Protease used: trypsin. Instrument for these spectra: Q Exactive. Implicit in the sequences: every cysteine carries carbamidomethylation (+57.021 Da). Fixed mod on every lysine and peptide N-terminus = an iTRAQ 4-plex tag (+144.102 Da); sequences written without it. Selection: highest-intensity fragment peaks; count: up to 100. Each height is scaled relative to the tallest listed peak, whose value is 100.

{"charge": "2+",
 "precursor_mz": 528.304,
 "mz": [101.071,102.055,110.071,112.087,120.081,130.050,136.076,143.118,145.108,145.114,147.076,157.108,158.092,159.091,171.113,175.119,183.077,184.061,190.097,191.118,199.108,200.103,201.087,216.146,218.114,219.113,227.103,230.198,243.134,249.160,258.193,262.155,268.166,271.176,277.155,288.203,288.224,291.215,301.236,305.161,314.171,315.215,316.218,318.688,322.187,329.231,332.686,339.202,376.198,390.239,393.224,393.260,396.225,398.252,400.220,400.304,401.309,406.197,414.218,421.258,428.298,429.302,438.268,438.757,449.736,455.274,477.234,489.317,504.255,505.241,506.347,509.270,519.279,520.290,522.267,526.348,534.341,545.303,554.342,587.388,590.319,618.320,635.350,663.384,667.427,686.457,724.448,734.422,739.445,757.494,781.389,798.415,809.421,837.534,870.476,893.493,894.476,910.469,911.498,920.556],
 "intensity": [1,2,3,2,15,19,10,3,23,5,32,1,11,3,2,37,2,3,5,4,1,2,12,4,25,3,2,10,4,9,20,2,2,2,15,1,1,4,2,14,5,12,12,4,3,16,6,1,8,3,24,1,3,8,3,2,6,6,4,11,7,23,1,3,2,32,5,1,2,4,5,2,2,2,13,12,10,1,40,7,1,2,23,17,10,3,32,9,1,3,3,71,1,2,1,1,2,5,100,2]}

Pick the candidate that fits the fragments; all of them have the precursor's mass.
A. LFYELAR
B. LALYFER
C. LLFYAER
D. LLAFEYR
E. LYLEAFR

Candidate E: LYLEAFR. Tally of matched b and y ions: 3 for A, 4 for B, 3 for C, 3 for D and 11 for E.

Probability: 0.99
Peak labels: 102.055 Imm-E, 112.087 Imm-R-NH3, 120.081 Imm-F, 136.076 Imm-Y, 145.108 cleaved tag, 157.108 y1-H2O, 158.092 y1-NH3, 175.119 y1, 230.198 a1, 258.193 b1, 305.161 y2-NH3, 314.171 internal LEA, 322.187 y2, 376.198 y3-NH3, 393.224 y3, 393.260 a2, 406.197 internal YLE, 421.258 b2, 477.234 internal YLEA, 504.255 y4-H2O, 505.241 y4-NH3, 506.347 a3, 522.267 y4, 534.341 b3, 618.320 y5-NH3, 635.350 y5, 663.384 b4, 734.422 b5, 781.389 y6-NH3, 798.415 y6